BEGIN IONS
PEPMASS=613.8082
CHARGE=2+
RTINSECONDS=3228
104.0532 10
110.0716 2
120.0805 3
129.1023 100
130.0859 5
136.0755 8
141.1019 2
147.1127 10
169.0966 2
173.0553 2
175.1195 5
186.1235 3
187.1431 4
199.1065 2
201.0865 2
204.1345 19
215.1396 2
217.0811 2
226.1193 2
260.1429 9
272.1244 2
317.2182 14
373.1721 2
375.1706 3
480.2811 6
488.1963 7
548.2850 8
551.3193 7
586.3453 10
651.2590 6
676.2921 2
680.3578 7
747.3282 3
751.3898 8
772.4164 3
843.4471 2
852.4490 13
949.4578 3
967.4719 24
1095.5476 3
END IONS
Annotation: Imm-M 104.0532 | y1-H2O 129.1023 | y1-NH3 130.0859 | Imm-Y 136.0755 | y1 147.1127 | y2-H2O 186.1235 | internal AE 201.0865 | y2 204.1345 | internal DT 217.0811 | b2 260.1429 | internal AEA 272.1244 | y3 317.2182 | internal TAEA 373.1721 | b3 375.1706 | y4 480.2811 | y10 2+ 548.2850 | y5 551.3193 | b6 676.2921 | y6 680.3578 | b7 747.3282 | y7 751.3898 | y8 852.4490 | y9-H2O 949.4578 | y9 967.4719 | y10 1095.5476
Proposed sequence: MKDTAEAYLGK
Confidence: 0.99
PTMs: none; Molecular formula: C53H87N13O18S; Theoretical neutral mass: 1225.6013 Da; Error: +0.5 ppm; Explained intensity: 83%; Bond coverage: 10 of 10; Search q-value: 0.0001; Observed mass: 1225.602 Da; Order taken from the database: none

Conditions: The peptides result from digestion with trypsin. Data were collected on Q Exactive.